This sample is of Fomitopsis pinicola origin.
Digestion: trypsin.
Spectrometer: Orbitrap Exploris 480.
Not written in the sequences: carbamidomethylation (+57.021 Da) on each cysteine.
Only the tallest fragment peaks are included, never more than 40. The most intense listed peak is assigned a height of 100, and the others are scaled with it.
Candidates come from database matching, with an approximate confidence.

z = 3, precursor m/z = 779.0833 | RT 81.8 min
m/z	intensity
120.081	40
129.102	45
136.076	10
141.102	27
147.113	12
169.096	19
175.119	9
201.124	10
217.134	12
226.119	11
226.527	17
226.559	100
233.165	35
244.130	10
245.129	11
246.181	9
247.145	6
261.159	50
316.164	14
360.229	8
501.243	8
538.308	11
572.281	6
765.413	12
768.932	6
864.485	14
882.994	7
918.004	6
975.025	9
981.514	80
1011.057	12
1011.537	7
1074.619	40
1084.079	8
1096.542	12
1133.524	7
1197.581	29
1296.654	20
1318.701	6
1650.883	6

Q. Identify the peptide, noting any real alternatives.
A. {"APFANAIDFADKPLVVQYEVK": 0.99}

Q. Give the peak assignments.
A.
- 120.081: immonium F
- 129.102: y1-H2O
- 136.076: immonium Y
- 141.102: a2
- 147.113: y1
- 169.096: b2
- 246.181: y2
- 316.164: b3
- 501.243: b5
- 572.281: b6
- 765.413: y6
- 864.485: y7
- 918.004: y16++
- 975.025: y17++
- 1074.619: y9
- 1084.079: y19++
- 1133.524: b11
- 1650.883: y14

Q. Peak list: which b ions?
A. b2, b3, b5, b6 and b11.

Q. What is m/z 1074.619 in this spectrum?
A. The identity of the m/z 1074.619 peak is y9: the last 9 residues (PLVVQYEVK), charge 1+.